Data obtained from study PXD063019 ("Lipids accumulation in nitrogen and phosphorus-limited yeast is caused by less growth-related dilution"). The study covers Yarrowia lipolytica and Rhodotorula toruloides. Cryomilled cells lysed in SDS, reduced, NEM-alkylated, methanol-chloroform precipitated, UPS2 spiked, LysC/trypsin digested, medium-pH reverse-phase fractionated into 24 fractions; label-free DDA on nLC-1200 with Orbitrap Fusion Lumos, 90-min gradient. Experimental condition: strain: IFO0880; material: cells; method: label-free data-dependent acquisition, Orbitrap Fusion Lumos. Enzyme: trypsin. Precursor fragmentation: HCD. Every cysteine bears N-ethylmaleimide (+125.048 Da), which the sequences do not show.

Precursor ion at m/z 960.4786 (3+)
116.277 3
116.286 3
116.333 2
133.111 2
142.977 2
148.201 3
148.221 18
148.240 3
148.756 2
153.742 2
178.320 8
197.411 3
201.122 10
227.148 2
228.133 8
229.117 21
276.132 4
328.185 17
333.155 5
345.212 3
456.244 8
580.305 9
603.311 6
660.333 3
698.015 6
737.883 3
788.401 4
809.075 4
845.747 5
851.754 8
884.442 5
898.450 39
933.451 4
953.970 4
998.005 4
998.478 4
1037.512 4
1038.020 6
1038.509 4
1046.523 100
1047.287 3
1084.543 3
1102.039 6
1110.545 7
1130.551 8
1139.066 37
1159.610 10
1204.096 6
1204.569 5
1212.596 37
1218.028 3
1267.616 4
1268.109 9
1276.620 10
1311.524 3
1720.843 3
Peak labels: y19++ = 1046.523, y16++ = 898.450, y21++ = 1139.066, y22++ = 1212.596, b2 = 229.117, b3 = 328.185, y10 = 1159.610, a2 = 201.122, y23++ = 1276.620, y10++ = 580.305, y23-NH3++ = 1268.109, y21-NH3++ = 1130.551, b4 = 456.244, internal VQ = 228.133, y20++ = 1110.545, b5 = 603.311, y19-NH3++ = 1038.020, y20-NH3++ = 1102.039, y22-NH3++ = 1204.096, internal QFG = 333.155, y24+++ = 884.442, y19-H2O++ = 1037.512, y17-NH3++ = 953.970, y18++ = 998.005, internal QF = 276.132, b7 = 788.401, y23-H2O++ = 1267.616, b16 = 1720.843, y13++ = 737.883, b10 = 1084.543, b6 = 660.333
Assignment: DLVQFGQPAQPSHSLDGEREEVVVSR
Confidence: 90%
Modifications: none | Molecular formula: C123H195N37O43 | Theoretical neutral mass: 2878.4209 Da | Bonds covered: 10 of 25 | Residues whose order the peaks leave open: D1-L2, A9-Q10, P11-H13, S14-D16, G17-R26